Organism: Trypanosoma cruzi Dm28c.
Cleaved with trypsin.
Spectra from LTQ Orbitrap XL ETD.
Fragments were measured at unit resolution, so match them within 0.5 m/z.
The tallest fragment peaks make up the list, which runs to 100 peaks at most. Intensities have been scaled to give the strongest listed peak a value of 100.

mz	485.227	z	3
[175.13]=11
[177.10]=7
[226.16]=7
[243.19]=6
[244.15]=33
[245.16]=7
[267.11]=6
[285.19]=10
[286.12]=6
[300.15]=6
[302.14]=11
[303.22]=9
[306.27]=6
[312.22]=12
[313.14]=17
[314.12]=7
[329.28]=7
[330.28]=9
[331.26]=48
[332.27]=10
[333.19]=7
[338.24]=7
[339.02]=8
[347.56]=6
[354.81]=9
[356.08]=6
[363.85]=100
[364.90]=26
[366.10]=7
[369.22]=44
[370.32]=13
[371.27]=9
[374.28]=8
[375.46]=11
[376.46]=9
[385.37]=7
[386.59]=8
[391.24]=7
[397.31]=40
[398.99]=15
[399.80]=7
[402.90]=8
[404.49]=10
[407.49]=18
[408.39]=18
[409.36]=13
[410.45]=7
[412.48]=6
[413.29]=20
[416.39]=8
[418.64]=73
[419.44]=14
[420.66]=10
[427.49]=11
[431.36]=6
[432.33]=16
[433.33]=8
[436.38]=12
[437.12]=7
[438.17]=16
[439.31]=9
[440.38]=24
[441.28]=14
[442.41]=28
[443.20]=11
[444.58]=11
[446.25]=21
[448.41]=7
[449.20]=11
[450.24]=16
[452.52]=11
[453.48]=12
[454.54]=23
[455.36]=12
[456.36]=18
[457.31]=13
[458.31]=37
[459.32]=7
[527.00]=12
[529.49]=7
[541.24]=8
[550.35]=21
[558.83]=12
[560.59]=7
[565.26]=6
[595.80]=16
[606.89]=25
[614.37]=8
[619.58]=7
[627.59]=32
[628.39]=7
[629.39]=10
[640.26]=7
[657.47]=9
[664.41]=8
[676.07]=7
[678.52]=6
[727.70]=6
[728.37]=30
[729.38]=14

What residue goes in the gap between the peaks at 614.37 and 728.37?
That is a gap of 114.00, so it matches asparagine (N) (residue mass 114.04).

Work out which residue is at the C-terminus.
Arginine, R.

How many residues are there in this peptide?
12 residues.

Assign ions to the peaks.
175.13 (y1 +R), 312.22 (y2 +H), 369.22 (y3 +G), 629.39 (y5 +M(ox)L), 363.85 (y6^2 +P), 558.83 (y9^2 +EM(ox)N), 627.59 (y10^2 +H), 418.64 (y10^3), 338.24 (b3 +SLH), 614.37 (b5 +EM(ox)), 728.37 (b6 +N), 413.29 (b7^2 +P), 449.20 (b4-H2O), 370.32 (y3 13C), 729.38 (b6 13C)

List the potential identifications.
SLHEM(ox)NPM(ox)LGHR
Estimated confidence: 0.99